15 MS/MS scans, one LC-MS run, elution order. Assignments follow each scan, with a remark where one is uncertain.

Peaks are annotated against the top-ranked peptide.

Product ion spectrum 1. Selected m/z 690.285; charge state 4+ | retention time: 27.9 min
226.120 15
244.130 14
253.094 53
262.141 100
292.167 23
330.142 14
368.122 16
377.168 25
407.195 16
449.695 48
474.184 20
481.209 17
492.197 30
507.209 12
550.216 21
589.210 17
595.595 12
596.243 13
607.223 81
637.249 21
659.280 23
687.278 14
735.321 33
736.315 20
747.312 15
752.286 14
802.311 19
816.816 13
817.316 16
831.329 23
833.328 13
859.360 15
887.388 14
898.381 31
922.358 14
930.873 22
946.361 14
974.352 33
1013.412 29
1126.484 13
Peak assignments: 449.70 = y_8++ | 736.32 = y_6-H2O+ | 898.38 = y_8+ | 1126.48 = b_12+
Putative peptide: ASGSGTATQNHNPC[+57.0215]RC[+57.0215]C[+57.0215]GSM[+15.9949]TEETK selected as M+1
Probability: 0.30

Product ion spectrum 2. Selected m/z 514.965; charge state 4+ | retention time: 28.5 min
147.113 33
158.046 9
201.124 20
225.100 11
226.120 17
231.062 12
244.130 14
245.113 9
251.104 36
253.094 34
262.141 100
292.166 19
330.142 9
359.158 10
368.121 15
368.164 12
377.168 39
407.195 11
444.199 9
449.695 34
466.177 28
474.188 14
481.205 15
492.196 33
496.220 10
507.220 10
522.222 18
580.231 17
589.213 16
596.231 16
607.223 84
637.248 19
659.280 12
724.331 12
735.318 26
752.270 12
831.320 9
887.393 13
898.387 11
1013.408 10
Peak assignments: no assignments
Putative peptide: no confident match

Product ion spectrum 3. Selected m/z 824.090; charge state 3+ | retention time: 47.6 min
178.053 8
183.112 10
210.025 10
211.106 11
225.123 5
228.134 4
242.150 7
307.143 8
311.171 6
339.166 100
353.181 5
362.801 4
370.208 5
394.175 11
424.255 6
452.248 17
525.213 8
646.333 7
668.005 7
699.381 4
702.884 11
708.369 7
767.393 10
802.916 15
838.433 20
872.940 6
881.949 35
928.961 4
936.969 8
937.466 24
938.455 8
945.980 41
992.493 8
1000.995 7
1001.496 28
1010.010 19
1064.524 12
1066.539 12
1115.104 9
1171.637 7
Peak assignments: 211.11 = b_2-NH3+ | 228.13 = b_2+ | 646.33 = b_12++ | 702.88 = b_13++ | 767.39 = b_14++ | 1064.52 = y_8+
Putative peptide: VQDPNPELQKAALESM[+15.9949]RQEIR selected as M+2
Probability: 0.45
Alternatives: ELPSSISYLTALEELRFVDC[+57.0215]K (0.05)

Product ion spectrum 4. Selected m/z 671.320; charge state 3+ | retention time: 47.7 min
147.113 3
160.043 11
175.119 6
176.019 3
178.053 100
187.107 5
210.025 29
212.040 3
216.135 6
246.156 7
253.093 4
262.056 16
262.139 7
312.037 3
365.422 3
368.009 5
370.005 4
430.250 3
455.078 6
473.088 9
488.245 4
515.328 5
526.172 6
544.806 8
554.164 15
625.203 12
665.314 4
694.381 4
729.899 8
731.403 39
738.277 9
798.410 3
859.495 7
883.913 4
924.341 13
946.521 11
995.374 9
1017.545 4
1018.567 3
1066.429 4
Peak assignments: 175.12 = y_1+ | 430.25 = y_7++ | 515.33 = y_4+ | 526.17 = a_5+ | 544.81 = y_10++ | 554.16 = b_5+ | 625.20 = b_6+ | 665.31 = prec-H2O+++ | 694.38 = y_13++ | 729.90 = y_14++ | 731.40 = y_6+ | 738.28 = b_7+ | 859.50 = y_7+ | 924.34 = b_9+ | 946.52 = y_8+ | 995.37 = b_10+ | 1066.43 = b_11+
Putative peptide: C[+39.9949]SDAHAIADAASKSEINLR
Probability: 0.70

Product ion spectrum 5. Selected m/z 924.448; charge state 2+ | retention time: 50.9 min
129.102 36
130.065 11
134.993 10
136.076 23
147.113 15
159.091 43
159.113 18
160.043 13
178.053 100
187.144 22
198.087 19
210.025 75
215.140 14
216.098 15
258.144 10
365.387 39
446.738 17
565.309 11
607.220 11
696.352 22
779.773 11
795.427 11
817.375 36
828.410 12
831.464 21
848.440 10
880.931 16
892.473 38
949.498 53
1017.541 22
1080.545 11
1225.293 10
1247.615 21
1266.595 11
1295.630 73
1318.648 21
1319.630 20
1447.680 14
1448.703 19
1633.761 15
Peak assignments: 129.10 = y_1-H2O+ | 147.11 = y_1+ | 159.09 = immonium W | 187.14 = a_2+ | 215.14 = b_2+ | 258.14 = y_2-H2O+ | 817.38 = y_14++ | 831.46 = y_8+ | 1017.54 = y_9+ | 1247.62 = y_11+ | 1318.65 = y_12+ | 1447.68 = y_13+ | 1633.76 = y_14+
Putative peptide: TLWEADDWATRGGIEK
Probability: 0.70
Alternatives: TLWEADDWATRGGLEK (0.20)

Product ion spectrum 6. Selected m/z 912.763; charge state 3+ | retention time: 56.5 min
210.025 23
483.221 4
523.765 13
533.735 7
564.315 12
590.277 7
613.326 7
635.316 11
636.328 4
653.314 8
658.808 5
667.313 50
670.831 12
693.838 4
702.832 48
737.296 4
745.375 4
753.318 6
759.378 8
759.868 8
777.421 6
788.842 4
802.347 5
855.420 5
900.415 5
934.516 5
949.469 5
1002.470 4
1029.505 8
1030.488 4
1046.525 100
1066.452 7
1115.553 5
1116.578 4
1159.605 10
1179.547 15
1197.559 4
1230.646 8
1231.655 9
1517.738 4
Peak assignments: no assignments
Putative peptide: unassigned

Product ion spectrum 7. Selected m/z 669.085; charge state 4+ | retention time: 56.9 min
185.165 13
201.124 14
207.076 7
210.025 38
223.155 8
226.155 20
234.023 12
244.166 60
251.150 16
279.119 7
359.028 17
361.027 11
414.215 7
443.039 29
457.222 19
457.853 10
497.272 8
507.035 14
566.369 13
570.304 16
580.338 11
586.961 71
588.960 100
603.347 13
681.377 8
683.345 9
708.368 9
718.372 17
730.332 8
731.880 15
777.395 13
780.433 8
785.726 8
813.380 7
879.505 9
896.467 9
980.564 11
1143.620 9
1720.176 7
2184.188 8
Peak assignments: 207.08 = b_1+ | 226.16 = y_2-H2O+ | 244.17 = y_2+ | 457.22 = b_3+ | 497.27 = y_8++ | 570.30 = b_4+ | 603.35 = y_5+ | 708.37 = y_12++ | 718.37 = y_6+ | 730.33 = b_5+
Putative peptide: [+43.0058]-YLHIC[+57.0215]ANETIHGVEFKDYPVPK
Probability: 0.40

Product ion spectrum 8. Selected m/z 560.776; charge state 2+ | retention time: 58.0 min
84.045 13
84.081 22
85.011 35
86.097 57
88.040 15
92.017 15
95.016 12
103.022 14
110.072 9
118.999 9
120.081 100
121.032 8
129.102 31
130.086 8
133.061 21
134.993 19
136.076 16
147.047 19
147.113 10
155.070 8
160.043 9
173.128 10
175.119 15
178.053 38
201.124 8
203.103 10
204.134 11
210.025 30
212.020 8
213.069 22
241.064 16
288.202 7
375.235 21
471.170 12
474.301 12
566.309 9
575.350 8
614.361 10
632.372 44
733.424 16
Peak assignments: 86.10 = immonium L/I | 120.08 = immonium F | 173.13 = internal TV-CO | 175.12 = y_1+ | 201.12 = internal TV | 213.07 = a_2+ | 241.06 = b_2+ | 288.20 = y_2+ | 375.24 = y_3+ | 471.17 = b_4-H2O+ | 474.30 = y_4+ | 575.35 = y_5+ | 614.36 = y_6-H2O+ | 632.37 = y_6+ | 733.42 = y_7+
Putative peptide: C[+39.9949]PFTGTVSIR
Probability: 0.75

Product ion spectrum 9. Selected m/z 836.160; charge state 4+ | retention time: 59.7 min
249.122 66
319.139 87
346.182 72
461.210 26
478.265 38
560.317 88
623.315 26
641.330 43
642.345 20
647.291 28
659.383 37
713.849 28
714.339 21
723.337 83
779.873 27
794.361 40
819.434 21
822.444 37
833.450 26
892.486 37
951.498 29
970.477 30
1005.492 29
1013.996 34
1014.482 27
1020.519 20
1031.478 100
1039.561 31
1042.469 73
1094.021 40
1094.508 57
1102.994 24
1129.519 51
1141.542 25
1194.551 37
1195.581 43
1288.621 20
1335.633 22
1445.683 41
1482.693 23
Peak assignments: 319.14 = b_3+ | 623.32 = y_6+ | 892.49 = y_9+ | 1020.52 = y_19++ | 1039.56 = y_10+ | 1141.54 = b_21-H2O++ | 1445.68 = y_27-NH3++
Putative peptide: NGFLVADM[+15.9949]SSNFC[+57.0215]SKPVDVSKFGVIYGGAQK selected as M+3
Probability: 0.45
Alternatives: NGFLVADM[+15.9949]SSN[+0.9840]FC[+57.0215]SKPVDVSKFGVIYGGAQK selected as M+2 (0.15)

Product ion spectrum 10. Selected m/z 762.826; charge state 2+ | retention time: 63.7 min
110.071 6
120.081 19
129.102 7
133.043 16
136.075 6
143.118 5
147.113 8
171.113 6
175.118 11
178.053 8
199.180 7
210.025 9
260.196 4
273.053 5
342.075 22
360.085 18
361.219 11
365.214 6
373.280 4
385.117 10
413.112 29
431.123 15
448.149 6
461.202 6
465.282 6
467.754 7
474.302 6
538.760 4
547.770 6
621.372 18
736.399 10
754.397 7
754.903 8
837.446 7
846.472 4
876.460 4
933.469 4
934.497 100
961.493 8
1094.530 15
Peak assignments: 120.08 = immonium F | 133.04 = immonium C(cam) | 175.12 = y_1+ | 273.05 = b_2+ | 342.08 = b_3-H2O+ | 360.09 = b_3+ | 361.22 = y_3+ | 413.11 = b_4-H2O+ | 431.12 = b_4+ | 448.15 = internal ESAC[+57.0215] | 461.20 = internal PTDF | 467.75 = y_8++ | 474.30 = y_4+ | 538.76 = y_9-H2O++ | 547.77 = y_9++ | 621.37 = y_5+ | 736.40 = y_6+ | 837.45 = y_7+ | 934.50 = y_8+ | 1094.53 = y_9+
Putative peptide: C[+39.9949]ESAC[+57.0215]PTDFLSVR
Probability: 0.75

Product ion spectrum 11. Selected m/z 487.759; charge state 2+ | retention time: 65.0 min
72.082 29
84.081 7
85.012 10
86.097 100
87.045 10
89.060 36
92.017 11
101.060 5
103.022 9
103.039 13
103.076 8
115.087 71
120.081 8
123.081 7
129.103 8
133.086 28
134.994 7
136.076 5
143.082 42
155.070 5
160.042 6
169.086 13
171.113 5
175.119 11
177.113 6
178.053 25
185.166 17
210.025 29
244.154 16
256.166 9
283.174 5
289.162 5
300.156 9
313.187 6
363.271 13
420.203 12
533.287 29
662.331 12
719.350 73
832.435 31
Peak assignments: 72.08 = immonium V | 86.10 = immonium L/I | 115.09 = a_1+ | 143.08 = b_1+ | 171.11 = internal IG | 175.12 = y_1+ | 256.17 = b_2+ | 289.16 = y_2+ | 300.16 = internal IGE | 313.19 = b_3+ | 420.20 = y_3+ | 533.29 = y_4+ | 662.33 = y_5+ | 719.35 = y_6+ | 832.44 = y_7+
Putative peptide: [+43.0058]-VIGELMNR
Probability: 0.90
PTMs: carbamylation on the N-terminus
Molecular formula: C40H71N13O13S
Monoisotopic mass: 973.5015 Da
Intensity explained: 59%
Cleavages seen: 7 of 7

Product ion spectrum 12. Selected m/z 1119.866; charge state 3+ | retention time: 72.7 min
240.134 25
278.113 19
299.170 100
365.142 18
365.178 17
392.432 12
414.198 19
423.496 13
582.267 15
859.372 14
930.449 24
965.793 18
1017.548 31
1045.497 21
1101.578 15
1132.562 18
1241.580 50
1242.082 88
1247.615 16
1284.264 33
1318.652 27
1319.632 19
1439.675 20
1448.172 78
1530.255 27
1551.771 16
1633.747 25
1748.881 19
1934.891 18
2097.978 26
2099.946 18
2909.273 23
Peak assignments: 299.17 = b_3+ | 414.20 = internal PTSQ | 1017.55 = y_9+ | 1132.56 = y_10+ | 1241.58 = y_22++ | 1242.08 = y_22++ isotope | 1247.62 = y_11+ | 1318.65 = y_12+ | 1439.68 = y_26-NH3++ | 1448.17 = y_26++ | 1633.75 = y_14+ | 1934.89 = y_17+ | 2097.98 = y_18+
Putative peptide: NIAYPTSQPMGVYSTLWEADDWATRGGLEK selected as M+1
Probability: 0.90
PTMs: none
Molecular formula: C150H222N38O48S
Monoisotopic mass: 3355.5819 Da
Intensity explained: 58%
Cleavages seen: 10 of 29

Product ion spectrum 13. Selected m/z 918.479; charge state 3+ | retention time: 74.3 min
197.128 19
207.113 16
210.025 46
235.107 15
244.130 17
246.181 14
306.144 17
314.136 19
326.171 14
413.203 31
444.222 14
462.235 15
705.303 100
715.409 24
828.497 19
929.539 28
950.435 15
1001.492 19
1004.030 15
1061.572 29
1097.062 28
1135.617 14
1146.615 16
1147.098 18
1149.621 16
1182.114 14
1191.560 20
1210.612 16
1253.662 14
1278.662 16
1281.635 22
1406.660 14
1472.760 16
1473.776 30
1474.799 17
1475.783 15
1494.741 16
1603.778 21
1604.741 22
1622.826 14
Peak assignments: no assignments
Putative peptide: not identified

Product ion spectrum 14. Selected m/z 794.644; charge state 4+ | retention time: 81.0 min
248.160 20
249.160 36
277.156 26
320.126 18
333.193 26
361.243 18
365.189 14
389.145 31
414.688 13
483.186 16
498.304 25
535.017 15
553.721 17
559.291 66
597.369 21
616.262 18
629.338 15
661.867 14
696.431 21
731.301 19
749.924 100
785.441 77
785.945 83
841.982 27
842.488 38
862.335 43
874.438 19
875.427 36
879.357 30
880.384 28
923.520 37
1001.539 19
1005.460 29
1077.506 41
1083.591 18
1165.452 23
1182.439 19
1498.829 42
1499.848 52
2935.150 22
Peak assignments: 248.16 = y_2+ | 249.16 = internal YI-CO | 277.16 = internal YI | 361.24 = y_3+ | 389.15 = b_3-NH3+ | 483.19 = internal DGFY | 498.30 = y_4+ | 597.37 = y_5+ | 616.26 = b_5-H2O+ | 696.43 = y_6+ | 731.30 = b_6-NH3+ | 749.92 = y_13++ | 785.44 = y_14++ | 785.95 = y_14++ isotope | 841.98 = y_15++ | 842.49 = y_15++ isotope | 862.34 = b_7-NH3+ | 879.36 = b_7+ | 923.52 = y_16++ | 1165.45 = b_10-NH3+ | 1182.44 = b_10+ | 1498.83 = y_13+
Putative peptide: QYNLDNMMDGFYIAPAFMDKLVVHITK selected as M+1
Probability: 0.90
PTMs: none
Molecular formula: C145H220N34O40S3
Monoisotopic mass: 3173.5388 Da
Intensity explained: 63%
Cleavages seen: 11 of 26

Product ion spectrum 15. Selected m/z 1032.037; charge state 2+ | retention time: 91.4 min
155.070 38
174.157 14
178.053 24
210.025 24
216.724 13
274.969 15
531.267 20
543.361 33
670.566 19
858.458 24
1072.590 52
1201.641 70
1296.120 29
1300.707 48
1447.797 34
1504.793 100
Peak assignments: 543.36 = y_5+ | 858.46 = y_8+ | 1072.59 = y_10+ | 1201.64 = y_11+ | 1300.71 = y_12+ | 1504.79 = y_14+
Putative peptide: LDGSSVGFVETLEADLAALR
Probability: 0.90
PTMs: none
Molecular formula: C90H147N23O32
Monoisotopic mass: 2062.0582 Da
Intensity explained: 59%
Cleavages seen: 6 of 19

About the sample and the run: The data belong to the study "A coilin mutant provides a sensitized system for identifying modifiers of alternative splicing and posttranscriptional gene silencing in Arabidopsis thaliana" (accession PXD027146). The analysed material came from Arabidopsis thaliana. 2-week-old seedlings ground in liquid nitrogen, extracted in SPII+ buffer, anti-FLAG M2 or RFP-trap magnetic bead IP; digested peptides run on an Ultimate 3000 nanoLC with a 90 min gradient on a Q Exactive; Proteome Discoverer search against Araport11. Sample conditions: strain: Col-0; material: seedlings; time: 2 weeks old. The protease used was trypsin. Spectra from Q Exactive, fragmentation method HCD.